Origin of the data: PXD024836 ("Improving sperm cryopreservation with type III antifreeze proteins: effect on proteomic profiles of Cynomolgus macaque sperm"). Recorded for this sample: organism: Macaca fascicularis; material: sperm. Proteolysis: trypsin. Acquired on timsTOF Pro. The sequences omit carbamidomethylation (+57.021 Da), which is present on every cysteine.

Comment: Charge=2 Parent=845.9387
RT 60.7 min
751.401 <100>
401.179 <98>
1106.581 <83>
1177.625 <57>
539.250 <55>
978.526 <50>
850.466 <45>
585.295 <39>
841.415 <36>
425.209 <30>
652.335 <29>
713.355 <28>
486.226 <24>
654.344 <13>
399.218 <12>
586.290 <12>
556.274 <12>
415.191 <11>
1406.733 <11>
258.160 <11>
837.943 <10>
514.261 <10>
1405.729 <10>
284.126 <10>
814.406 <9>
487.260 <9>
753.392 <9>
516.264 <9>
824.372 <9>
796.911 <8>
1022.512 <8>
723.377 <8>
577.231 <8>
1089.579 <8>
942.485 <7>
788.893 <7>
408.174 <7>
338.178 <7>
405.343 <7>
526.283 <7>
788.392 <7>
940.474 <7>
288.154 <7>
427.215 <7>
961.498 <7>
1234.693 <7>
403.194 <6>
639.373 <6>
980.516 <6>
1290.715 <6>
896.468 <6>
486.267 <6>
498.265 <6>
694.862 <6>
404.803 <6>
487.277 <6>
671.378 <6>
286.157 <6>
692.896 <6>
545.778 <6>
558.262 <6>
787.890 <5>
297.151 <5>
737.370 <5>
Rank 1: VWDLAQQVVLNSYR
Probability: 99%
Could also be: none close
Formula: C77H119N21O22; Bond coverage: 11 of 13; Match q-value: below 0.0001; Neutral mass: 1689.863 Da
Peak assignments:
751.401 <100> <y6>
401.179 <98> <b3>
1106.581 <83> <y9>
1177.625 <57> <y10>
539.250 <55> <y4>
978.526 <50> <y8>
850.466 <45> <y7>
585.295 <39> <b5>
841.415 <36> <b7>
425.209 <30> <y3>
652.335 <29> <y5>
713.355 <28> <b6>
486.226 <24> <int WDLA>
654.344 <13> <unknown>
399.218 <12> <unknown>
586.290 <12> <unknown>
556.274 <12> <unknown>
415.191 <11> <int WDL>
1406.733 <11> <y12 M+1>
258.160 <11> <a2>
837.943 <10> <unknown>
514.261 <10> <b4>
1405.729 <10> <y12>
284.126 <10> <unknown>
814.406 <9> <unknown>
487.260 <9> <unknown>
753.392 <9> <unknown>
516.264 <9> <unknown>
824.372 <9> <b7-NH3>
796.911 <8> <unknown>
1022.512 <8> <b9-NH3>
723.377 <8> <unknown>
577.231 <8> <unknown>
1089.579 <8> <unknown>
942.485 <7> <unknown>
788.893 <7> <y13-NH3++ M+2>
408.174 <7> <unknown>
338.178 <7> <y2>
405.343 <7> <unknown>
526.283 <7> <unknown>
788.392 <7> <y13-NH3++ M+1>
940.474 <7> <b8>
288.154 <7> <unknown>
427.215 <7> <unknown>
961.498 <7> <y8-NH3>
1234.693 <7> <unknown>
403.194 <6> <unknown>
639.373 <6> <unknown>
980.516 <6> <unknown>
1290.715 <6> <y11>
896.468 <6> <unknown>
486.267 <6> <a4>
498.265 <6> <unknown>
694.862 <6> <y12-NH3++>
404.803 <6> <unknown>
487.277 <6> <unknown>
671.378 <6> <unknown>
286.157 <6> <b2>
692.896 <6> <unknown>
545.778 <6> <unknown>
558.262 <6> <unknown>
787.890 <5> <y13-NH3++>
297.151 <5> <unknown>
737.370 <5> <unknown>